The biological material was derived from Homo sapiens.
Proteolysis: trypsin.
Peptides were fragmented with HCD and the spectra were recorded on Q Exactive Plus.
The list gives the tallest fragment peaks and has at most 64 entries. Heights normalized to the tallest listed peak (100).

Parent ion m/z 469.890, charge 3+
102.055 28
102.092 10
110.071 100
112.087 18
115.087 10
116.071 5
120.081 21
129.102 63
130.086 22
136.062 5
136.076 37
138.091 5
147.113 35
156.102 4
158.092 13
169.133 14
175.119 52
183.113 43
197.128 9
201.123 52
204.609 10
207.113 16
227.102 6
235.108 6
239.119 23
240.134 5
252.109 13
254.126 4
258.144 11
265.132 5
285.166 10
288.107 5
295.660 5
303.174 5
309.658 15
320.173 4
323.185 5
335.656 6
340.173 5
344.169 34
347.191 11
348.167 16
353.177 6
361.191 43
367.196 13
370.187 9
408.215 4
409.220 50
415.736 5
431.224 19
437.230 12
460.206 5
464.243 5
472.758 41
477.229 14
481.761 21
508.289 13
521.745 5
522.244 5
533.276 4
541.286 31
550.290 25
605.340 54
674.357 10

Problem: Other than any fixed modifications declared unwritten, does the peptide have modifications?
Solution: Yes - phosphorylation on S6.

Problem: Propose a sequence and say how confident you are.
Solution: EVHNRS[+79.9663]PVSFR
Match confidence: 0.99

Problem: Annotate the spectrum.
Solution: 110.071 immonium H; 605.340 y5; 201.123 a2; 175.119 y1; 409.220 y3; 472.758 y8-H3PO4 2+; 541.286 y9-H3PO4 2+; 102.055 a1; 120.081 immonium F; 112.087 immonium R-NH3; 348.167 b3-H2O; 207.113 int SF-CO; 309.658 b5-H2O 2+; 169.133 int PV-CO; 508.289 y4; 158.092 y1-NH3; 252.109 int HN; 437.230 parent-H3PO4 3+; 674.357 y6-H3PO4; 197.128 int PV; 353.177 b6-H3PO4 2+; 235.108 int SF; 415.736 y7-H3PO4 2+; 522.244 y8 2+ isotope; 303.174 y5 2+; 521.745 y8 2+